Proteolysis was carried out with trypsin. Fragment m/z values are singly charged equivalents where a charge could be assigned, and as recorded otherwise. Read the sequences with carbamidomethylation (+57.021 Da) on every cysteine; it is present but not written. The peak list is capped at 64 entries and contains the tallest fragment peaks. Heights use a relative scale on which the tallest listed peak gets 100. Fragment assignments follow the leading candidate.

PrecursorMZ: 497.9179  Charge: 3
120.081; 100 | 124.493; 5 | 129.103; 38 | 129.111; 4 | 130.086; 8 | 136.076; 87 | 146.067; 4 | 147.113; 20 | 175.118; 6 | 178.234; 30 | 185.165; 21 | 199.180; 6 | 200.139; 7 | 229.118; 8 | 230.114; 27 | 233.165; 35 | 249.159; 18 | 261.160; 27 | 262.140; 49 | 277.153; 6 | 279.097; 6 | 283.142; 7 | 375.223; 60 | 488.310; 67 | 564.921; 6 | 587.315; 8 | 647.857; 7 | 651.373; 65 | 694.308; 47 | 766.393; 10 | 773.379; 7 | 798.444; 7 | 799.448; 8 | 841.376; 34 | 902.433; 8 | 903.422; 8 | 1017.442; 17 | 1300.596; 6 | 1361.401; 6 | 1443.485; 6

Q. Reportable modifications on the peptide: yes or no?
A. No, none to report.

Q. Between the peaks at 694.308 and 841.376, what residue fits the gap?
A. The spacing of 147.068 matches phenylalanine (F), whose residue mass is 147.068.

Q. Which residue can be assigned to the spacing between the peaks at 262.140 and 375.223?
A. Delta = 113.083; match: leucine or isoleucine (L/I) (residue mass 113.084).

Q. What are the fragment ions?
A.
y1 +K: 147.113
y2 +D: 262.140
y3 +L: 375.223
y4 +I: 488.310
y5 +Y: 651.373
y6 +F: 798.444
b2 +AK: 200.139
b6: 694.308
b7 +F: 841.376
y1-H2O: 129.103
y1-NH3: 130.086
internal LD: 229.118
internal YI-CO: 249.159
internal YI: 277.153
internal YD: 279.097
immonium F: 120.081
immonium Y: 136.076

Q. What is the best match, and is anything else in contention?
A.
#1 AKYDTDFYILDK (99%)

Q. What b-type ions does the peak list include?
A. b2, b6 and b7.

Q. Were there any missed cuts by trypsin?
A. The enzyme failed to cut after K2, giving a count of 1.

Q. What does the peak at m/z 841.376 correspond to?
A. m/z 841.376 represents b7, namely the first 7 residues (AKYDTDF), charge 1+.